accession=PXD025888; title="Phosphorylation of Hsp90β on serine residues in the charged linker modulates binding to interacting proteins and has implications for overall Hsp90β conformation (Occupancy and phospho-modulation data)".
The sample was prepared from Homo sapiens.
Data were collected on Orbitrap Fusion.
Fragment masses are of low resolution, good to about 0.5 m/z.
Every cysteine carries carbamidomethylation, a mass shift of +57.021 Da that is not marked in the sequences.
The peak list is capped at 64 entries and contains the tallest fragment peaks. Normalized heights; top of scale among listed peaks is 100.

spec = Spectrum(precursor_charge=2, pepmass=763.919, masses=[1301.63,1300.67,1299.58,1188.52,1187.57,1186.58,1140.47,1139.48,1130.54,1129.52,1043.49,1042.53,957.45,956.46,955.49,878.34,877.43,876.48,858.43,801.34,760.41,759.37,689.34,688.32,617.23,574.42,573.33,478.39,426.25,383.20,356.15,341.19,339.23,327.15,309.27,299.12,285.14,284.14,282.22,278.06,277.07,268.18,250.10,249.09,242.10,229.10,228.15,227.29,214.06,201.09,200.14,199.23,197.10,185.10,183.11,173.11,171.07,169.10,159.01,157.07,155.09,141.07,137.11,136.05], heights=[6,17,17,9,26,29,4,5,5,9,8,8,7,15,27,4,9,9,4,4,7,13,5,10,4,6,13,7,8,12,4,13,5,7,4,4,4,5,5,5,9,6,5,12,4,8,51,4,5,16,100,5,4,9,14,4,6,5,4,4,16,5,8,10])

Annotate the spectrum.
155.09 y1, 268.18 y2, 339.23 y3, 426.25 y4, 573.33 y5, 688.32 y6, 759.37 y7, 858.43 y8, 955.49 y9, 478.39 y9^2+, 1042.53 y10, 1129.52 y11, 1186.58 y12, 1299.58 y13, 228.15 b2, 341.19 b3, 200.14 a2, 574.42 y5 M+1, 689.34 y6 M+1, 760.41 y7 M+1, 956.46 y9 M+1, 1130.54 y11 M+1, 1187.57 y12 M+1, 1300.67 y13 M+1

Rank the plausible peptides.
{"NIIGSSPVADFSAIK[Label:13C(6)15N(2)]": 0.99}

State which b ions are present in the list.
b2 and b3.

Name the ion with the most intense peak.
The peak at m/z 200.14 is a2: the first 2 residues (NI), charge 1+, minus CO.

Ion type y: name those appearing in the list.
y1, y2, y3, y4, y5, y6, y7, y8, y9, y10, y11, y12 and y13.